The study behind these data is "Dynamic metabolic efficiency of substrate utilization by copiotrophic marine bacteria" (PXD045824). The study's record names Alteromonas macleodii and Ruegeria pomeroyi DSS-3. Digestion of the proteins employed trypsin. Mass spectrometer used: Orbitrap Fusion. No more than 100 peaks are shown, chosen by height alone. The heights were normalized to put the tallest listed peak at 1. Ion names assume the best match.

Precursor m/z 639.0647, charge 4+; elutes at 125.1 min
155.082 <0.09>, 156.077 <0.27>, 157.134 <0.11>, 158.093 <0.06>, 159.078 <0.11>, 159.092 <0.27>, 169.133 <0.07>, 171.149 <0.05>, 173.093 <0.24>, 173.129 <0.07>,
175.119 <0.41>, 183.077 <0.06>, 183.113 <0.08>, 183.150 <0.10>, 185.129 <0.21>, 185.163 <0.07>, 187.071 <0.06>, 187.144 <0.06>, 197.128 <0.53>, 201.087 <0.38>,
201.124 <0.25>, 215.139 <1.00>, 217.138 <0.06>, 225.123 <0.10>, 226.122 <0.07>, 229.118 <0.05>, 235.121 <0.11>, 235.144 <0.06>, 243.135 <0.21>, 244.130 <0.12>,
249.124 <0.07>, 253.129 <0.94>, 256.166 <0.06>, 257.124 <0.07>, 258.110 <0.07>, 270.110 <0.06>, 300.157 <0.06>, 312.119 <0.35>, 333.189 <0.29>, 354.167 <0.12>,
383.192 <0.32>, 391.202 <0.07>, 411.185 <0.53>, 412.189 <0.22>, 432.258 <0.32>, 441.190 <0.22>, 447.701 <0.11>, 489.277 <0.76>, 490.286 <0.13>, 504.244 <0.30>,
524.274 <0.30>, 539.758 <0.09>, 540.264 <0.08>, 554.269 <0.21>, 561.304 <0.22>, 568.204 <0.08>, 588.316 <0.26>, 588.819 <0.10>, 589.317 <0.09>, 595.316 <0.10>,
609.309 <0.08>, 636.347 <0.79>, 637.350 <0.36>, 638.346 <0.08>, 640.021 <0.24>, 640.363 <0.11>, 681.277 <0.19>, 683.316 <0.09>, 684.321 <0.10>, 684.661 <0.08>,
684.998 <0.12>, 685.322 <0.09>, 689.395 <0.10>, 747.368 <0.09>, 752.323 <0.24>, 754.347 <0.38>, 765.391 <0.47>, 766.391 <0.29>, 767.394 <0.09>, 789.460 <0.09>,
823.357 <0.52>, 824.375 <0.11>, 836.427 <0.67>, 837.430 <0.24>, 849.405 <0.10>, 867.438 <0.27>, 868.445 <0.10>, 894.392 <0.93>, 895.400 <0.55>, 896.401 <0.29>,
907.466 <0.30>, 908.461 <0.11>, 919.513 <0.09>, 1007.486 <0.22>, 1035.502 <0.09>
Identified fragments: y1-NH3 (158.093) | y1 (175.119) | a2 (215.139) | b2-H2O (225.123) | b2 (243.135) | y3 (333.189) | b3-H2O (354.167) | y4 (432.258) | y5 (561.304) | y11^2+ (588.316) | y11^2+ isotope (588.819) | y11^2+ 2nd isotope (589.317) | y6 (689.395) | y8 (919.513)
ID: EIELEDKFENMGAQMVKEVASR
Probability: 90%
Chemical formula: C108H177N29O38S2 | Monoisotopic mass: 2552.2251 Da | Intensity explained: 16%